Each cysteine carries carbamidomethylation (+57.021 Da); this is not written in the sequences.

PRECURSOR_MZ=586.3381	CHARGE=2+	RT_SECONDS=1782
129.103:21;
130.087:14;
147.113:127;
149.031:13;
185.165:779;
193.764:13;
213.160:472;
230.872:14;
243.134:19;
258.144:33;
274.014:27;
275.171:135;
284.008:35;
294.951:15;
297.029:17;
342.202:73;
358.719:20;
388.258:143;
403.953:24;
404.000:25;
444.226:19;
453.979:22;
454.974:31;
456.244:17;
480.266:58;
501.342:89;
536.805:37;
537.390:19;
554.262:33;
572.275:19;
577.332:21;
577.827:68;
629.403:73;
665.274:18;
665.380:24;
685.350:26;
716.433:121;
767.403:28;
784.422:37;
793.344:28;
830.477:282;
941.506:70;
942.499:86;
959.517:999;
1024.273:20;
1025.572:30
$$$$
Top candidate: VIENSQIIQK
Est. probability: 0.99
Mods: none
Matched intensity: 90%
Bonds covered: 9 of 9
Protein match: Exosome complex component RRP43 (EXOSC8, Q96B26)
Position in protein: 112-121
Observed mass: 1170.662 Da
Peak assignments: 959.517 y8, 185.165 a2, 213.160 b2, 830.477 y7, 388.258 y3, 275.171 y2, 147.113 y1, 716.433 y6, 501.342 y4, 942.499 y8-NH3, 629.403 y5, 342.202 b3, 941.506 y8-H2O, 577.827 parent-NH3++, 480.266 y8++, 536.805 y9++, 784.422 b7, 258.144 y2-NH3, 1025.572 b9, 767.403 b7-NH3, 577.332 parent-H2O++, 129.103 y1-H2O, 358.719 y6++, 243.134 internal-IE, 456.244 b4, 130.087 y1-NH3

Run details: Origin (species): Homo sapiens. The fragments were produced by HCD.